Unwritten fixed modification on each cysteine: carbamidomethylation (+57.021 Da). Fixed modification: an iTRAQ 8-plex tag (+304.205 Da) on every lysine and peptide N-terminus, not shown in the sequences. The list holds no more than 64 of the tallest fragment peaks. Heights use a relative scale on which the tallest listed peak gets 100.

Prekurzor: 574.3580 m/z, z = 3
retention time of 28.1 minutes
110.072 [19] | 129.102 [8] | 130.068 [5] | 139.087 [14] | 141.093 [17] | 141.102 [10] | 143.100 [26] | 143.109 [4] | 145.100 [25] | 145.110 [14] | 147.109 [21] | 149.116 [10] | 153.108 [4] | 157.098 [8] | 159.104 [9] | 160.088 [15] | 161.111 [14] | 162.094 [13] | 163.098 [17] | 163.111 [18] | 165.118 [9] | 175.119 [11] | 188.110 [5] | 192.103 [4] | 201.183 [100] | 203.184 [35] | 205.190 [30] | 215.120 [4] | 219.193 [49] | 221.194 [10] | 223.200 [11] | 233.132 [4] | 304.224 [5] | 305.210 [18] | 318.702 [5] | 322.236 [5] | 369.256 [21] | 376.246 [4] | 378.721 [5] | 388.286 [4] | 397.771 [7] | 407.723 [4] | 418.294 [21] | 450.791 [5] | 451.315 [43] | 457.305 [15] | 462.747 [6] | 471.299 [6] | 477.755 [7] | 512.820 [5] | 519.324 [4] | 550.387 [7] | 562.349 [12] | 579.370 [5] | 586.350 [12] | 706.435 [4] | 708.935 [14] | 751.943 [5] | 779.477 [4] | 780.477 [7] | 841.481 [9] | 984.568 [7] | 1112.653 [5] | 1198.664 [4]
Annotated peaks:
451.315,y1
550.387,y2
780.477,y4
984.568,y6
369.256,b1++
397.771,b2++
471.299,b3++
586.350,b5++
512.820,b4-H2O++
305.210,intact tag
Candidates: {"KGFTEVK": 0.90}
Modified residues: only the fixed ones
Calculated monoisotopic mass: 1720.0651 Da
Precursor error: -7.5 ppm
Share of listed intensity explained: 16%
Cleavages seen: 5 of 6
From protein: Caldesmon (CALD1, Q05682)
Species: Homo sapiens
Neutral mass: 1720.052 Da
Residues the ladder does not order: T4-E5

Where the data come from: Organism of origin: Homo sapiens. Enzyme used for proteolysis: trypsin. The peptides were measured on Q Exactive.